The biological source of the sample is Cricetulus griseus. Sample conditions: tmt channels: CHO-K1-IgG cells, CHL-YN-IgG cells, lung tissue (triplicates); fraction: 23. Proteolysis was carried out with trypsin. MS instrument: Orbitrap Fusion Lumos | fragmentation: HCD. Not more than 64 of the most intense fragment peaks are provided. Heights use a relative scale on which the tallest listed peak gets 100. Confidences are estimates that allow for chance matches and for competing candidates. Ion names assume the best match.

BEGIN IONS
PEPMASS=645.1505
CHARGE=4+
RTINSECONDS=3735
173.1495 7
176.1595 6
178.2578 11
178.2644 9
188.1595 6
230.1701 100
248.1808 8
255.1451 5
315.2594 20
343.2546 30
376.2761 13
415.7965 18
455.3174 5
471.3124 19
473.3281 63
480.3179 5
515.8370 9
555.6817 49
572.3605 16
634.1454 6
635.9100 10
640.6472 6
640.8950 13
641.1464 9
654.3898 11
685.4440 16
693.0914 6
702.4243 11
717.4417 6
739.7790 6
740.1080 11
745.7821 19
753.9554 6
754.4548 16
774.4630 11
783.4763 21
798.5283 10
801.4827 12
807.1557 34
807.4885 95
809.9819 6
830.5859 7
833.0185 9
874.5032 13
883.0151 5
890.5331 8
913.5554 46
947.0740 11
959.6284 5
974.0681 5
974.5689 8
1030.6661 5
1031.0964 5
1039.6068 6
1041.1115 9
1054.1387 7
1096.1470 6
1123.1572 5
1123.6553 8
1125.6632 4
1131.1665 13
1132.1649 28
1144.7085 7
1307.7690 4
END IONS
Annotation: 230.1701 [cleaved tag]; 315.2594 [a1]; 343.2546 [b1]; 376.2761 [y1]; 415.7965 [y3 2+]; 455.3174 [y2-H2O]; 471.3124 [b2]; 473.3281 [y2]; 480.3179 [y4 2+]; 515.8370 [y5 2+]; 555.6817 [y8 3+]; 572.3605 [b3]; 635.9100 [b7 2+]; 640.6472 [prec-H2O 4+]; 640.8950 [prec-NH3 4+]; 641.1464 [prec-NH3 4+ isotope]; 654.3898 [y7 2+]; 685.4440 [b4]; 702.4243 [b12 3+]; 717.4417 [b8 2+]; 745.7821 [y13 3+]; 774.4630 [b9 2+]; 798.5283 [b5]; 809.9819 [b10 2+]; 830.5859 [y3]; 833.0185 [y8 2+]; 874.5032 [b11 2+]; 890.5331 [y9 2+]; 913.5554 [b6]; 947.0740 [y10 2+]; 959.6284 [y4]; 1030.6661 [y5]; 1054.1387 [y12 2+]; 1144.7085 [y6]; 1307.7690 [y7]
Assignment: (tmt)-IQTLLDK(tmt)YNAEK(tmt)PK(tmt)
Probability: 99%
Lower-ranked matches: nothing close
Modifications: a TMT 6/10/11-plex tag on the N-terminus, a TMT 6/10/11-plex tag on K7, a TMT 6/10/11-plex tag on K12 and a TMT 6/10/11-plex tag on K14
Chemical formula: C107[13C]16H205N23[15N]4O31
Mass error: +0.6 ppm
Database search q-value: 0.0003
Source protein: Catalase (Cat, A0A9J7G9E2)
Species: Cricetulus griseus
Measured neutral mass: 2576.573 Da